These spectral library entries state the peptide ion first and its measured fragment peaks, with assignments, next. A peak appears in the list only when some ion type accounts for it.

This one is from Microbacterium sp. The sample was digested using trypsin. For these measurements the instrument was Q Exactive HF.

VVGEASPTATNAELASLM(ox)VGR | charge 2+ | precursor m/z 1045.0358
171.150	70	a2
199.144	54	b2
232.141	43	y2
256.165	28	b3
258.109	79	internal GEA
286.140	51	internal VGE
331.211	14	y3
345.138	15	internal GEAS
357.177	42	internal VGEA
385.209	20	b4
478.243	15	y4
678.361	31	y6
749.397	39	y7
862.482	15	y8
991.522	34	y9
1176.616	13	y11
1277.638	39	y12
1278.646	58	y12 iso1
1482.794	66	y15-CH4SO
1483.796	100	y15-CH4SO iso1
1529.784	13	y15-NH3
1546.804	86	y15
P(correct): 98%

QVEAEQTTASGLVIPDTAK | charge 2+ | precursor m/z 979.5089
147.113	3	y1
173.092	2	internal TA
183.076	2	internal EA-H2O
200.139	20	a2
201.087	13	internal EA
210.124	5	b2-H2O
211.108	9	b2-NH3
212.103	2	internal QT-H2O
213.087	3	internal PD
218.150	4	y2
228.134	12	b2
230.113	3	internal QT
240.098	2	internal EQ-H2O
258.109	4	internal EQ
296.125	1	internal PDT-H2O
312.118	3	internal EAE-H2O
314.134	5	internal PDT
319.197	14	y3
329.145	4	internal AEQ
330.129	3	internal EAE
339.166	8	b3-H2O
340.149	13	b3-NH3
357.175	10	b3
357.214	1	internal SGLV
385.171	6	internal PDTA
410.202	4	b4-H2O
411.187	11	b4-NH3
434.224	3	y4
458.192	2	internal EAEQ
513.270	7	y5-H2O
531.277	100	y5
539.247	4	b5-H2O
540.234	7	b5-NH3
557.255	5	b5
626.351	2	y6-H2O
644.362	19	y6
667.306	3	b6-H2O
668.292	3	b6-NH3
685.318	2	b6
743.430	7	y7
768.351	2	b7-H2O
769.338	4	b7-NH3
856.515	2	y8
913.534	7	y9
940.446	2	b9-H2O
1000.567	12	y10
1001.570	12	y10 iso1
1071.605	7	y11
1072.607	10	y11 iso1
1084.486	1	b11-H2O
1172.653	9	y12
1173.655	12	y12 iso1
1197.568	1	b12-H2O
1273.702	8	y13
1296.638	2	b13-H2O
1384.740	4	y14-NH3
1401.754	4	y14
1409.730	2	b14-H2O
1530.800	2	y15
1601.836	2	y16
P(correct): 99%

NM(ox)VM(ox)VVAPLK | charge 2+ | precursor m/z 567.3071
84.081	27	imm(K-NH3)
86.097	47	imm(L/I)
87.056	9	a1
129.102	33	y1-H2O
130.086	30	y1-NH3
147.113	55	y1
183.149	11	internal PL-CO
198.088	23	b2-CH4SO
211.143	8	internal PL
219.117	9	internal M(ox)V-CO
245.059	8	b2-NH3
247.111	17	internal M(ox)V
260.198	7	y2
262.085	100	b2
297.155	12	b3-CH4SO
346.180	7	internal VM(ox)V
357.249	91	y3
361.154	19	b3
428.286	43	y4
508.184	6	b4
527.355	27	y5
626.427	29	y6
773.461	34	y7
808.527	35	y8-CH4SO
872.530	30	y8
P(correct): 99%